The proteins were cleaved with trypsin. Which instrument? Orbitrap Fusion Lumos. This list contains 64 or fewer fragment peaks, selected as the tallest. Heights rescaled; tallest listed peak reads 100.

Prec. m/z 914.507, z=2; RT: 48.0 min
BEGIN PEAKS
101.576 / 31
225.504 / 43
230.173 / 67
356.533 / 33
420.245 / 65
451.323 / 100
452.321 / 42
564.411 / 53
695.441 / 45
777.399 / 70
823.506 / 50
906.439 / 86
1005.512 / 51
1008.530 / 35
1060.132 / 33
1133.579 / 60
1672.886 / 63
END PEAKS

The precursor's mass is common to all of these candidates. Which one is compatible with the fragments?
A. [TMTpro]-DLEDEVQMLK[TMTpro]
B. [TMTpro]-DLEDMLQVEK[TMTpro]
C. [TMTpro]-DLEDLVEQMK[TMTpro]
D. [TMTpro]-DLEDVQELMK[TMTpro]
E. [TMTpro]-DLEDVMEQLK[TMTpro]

It's A: [TMTpro]-DLEDEVQMLK[TMTpro]. Number of matched b and y ions: 9 for A, 3 for B, 3 for C, 5 for D and 4 for E.

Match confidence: 0.99
Fragment matches:
b1+ 420.245
y1+ 451.323
y2+ 564.411
y3+ 695.441
b4+ 777.399
y4+ 823.506
b5+ 906.439
b6+ 1005.512
b7+ 1133.579